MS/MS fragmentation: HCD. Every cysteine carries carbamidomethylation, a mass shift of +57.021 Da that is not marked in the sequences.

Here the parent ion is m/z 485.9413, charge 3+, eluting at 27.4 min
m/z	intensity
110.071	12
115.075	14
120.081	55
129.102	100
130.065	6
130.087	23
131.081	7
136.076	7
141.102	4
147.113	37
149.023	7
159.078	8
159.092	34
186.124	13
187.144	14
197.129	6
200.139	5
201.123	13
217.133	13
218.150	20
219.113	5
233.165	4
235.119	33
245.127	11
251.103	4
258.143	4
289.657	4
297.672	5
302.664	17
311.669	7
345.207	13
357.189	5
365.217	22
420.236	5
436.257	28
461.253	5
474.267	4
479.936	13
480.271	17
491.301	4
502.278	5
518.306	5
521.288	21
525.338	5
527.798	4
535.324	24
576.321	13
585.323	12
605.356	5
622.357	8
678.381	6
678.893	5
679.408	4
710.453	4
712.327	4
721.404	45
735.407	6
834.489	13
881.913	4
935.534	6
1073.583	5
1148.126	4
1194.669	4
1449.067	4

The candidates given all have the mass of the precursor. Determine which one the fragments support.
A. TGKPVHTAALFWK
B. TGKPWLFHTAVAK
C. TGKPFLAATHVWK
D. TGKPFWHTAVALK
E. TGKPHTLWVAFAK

Option E. Counting the matched b and y ions gives 5 for A, 4 for B, 3 for C, 3 for D and 14 for E.

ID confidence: secure, 99%
Fragment assignments: y1 +K = 147.113, y2 +A = 218.150, y3 +F = 365.217, y4 +A = 436.257, y5 +V = 535.324, y6 +W = 721.404, y7 +L = 834.489, y8 +T = 935.534, y10++ +PH = 585.323, b2 +TG = 159.078, b5 +KPH = 521.288, b6++ +T = 311.669, b7 +L = 735.407, b8++ +W = 461.253, y1-H2O = 129.102, y1-NH3 = 130.087, y2-H2O = 200.139, y2-NH3 = 201.123, y9-H2O++ = 527.798, y10-H2O++ = 576.321, b6-H2O++ = 302.664, b9-NH3++ = 502.278, b10-H2O = 1073.583, a2 = 131.081, parent-H2O+++ = 479.936, parent-NH3+++ = 480.271, int GK = 186.124, int AF = 219.113, int PH = 235.119, int GKPH = 420.236, immonium H = 110.071, immonium F = 120.081, immonium W = 159.092